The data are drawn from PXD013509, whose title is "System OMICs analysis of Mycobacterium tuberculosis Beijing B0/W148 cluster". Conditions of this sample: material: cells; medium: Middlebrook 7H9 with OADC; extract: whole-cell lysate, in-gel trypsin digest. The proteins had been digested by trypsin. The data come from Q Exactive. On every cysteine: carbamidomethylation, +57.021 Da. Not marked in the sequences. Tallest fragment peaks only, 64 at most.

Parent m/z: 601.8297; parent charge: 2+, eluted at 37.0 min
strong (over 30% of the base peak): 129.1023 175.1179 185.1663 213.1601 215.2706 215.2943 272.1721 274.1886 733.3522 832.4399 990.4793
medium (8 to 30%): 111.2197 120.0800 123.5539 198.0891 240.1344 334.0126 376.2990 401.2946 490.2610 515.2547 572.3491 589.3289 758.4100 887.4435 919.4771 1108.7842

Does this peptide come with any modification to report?
No modifications to list.

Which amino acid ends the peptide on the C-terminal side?
It is arginine (R).

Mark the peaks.
185.1663: a2
272.1721: y2
175.1179: y1
213.1601: b2
733.3522: y6
832.4399: y7
120.0800: imm(F)
515.2547: y4
919.4771: y8

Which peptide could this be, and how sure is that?
- IVASVFANEPR (confidence 99%)

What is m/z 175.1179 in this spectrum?
What appears at m/z 175.1179 is y1, namely the last residue (R), charge 1+.

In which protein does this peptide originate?
Lysine N-acyltransferase MbtK (mbtK, P9WK15), residues 151 to 161.